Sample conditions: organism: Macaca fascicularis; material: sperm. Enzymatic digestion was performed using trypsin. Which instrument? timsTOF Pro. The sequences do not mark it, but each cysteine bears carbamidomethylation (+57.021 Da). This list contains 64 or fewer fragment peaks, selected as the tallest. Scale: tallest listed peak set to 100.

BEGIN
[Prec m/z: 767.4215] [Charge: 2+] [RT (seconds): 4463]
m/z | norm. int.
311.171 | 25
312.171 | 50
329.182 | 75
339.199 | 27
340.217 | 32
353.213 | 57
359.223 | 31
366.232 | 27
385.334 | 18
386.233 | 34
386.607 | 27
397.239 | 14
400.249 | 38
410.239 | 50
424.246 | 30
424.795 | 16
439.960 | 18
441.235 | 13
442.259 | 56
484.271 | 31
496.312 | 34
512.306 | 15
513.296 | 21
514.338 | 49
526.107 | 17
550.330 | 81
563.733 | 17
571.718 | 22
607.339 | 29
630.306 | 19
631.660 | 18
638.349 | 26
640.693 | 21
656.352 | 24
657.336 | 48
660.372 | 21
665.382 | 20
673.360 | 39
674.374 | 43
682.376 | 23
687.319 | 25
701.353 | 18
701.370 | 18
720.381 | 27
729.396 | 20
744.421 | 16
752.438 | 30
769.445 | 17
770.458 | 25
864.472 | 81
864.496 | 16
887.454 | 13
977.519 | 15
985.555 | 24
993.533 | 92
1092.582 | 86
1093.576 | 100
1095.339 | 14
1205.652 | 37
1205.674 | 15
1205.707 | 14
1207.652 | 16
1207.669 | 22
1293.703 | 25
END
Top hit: GLASLVEVSELAAFK - strong, 90%
Elemental formula: C70H116N16O22 | Calculated mass: 1532.8450 Da | Intensity explained: 32% | Neutral mass: 1532.828 Da
Explained peaks:
| m/z | ion |
|---|---|
| 1093.576 | y10 13C |
| 993.533 | y9 |
| 1092.582 | y10 |
| 864.472 | y8 |
| 329.182 | b4 |
| 442.259 | b5 |
| 673.360 | y13-H2O 2+ |
| 638.349 | y12-NH3 2+ |
| 311.171 | b4-H2O |
| 682.376 | y13 2+ |
| 660.372 | y6-H2O |
| 769.445 | b8 |
| 1205.674 | y11 |